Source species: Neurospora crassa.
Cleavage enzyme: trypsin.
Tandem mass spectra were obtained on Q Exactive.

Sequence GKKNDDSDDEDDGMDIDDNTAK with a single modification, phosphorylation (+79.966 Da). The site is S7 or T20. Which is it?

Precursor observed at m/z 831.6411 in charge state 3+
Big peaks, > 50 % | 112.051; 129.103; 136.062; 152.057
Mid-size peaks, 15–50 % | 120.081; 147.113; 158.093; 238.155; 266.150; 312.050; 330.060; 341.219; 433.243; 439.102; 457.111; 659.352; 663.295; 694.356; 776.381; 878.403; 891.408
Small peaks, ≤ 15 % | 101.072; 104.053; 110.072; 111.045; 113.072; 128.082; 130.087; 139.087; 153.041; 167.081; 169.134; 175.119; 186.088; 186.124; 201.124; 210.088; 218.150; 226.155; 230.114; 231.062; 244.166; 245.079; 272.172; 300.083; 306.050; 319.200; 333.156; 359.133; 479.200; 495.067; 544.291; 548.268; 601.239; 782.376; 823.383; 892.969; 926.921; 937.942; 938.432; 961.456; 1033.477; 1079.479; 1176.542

GKKNDDS(ph)DDEDDGMDIDDNTAK, modified at S7. Ion(s) y6 at 663.295, y7 at 776.381 and y8 at 891.408: match for S7, no match for T20.

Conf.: probable
Peak labels: 147.113 [y1]; 218.150 [y2]; 319.200 [y3]; 433.243 [y4]; 548.268 [y5]; 663.295 [y6]; 776.381 [y7]; 891.408 [y8]; 1079.479 [y10]; 186.124 [b2]; 129.103 [y1-H2O]; 130.087 [y1-NH3]; 201.124 [y2-NH3]; 479.200 [b9-H3PO4²⁺]; 601.239 [b11-H3PO4²⁺]; 104.053 [M immonium]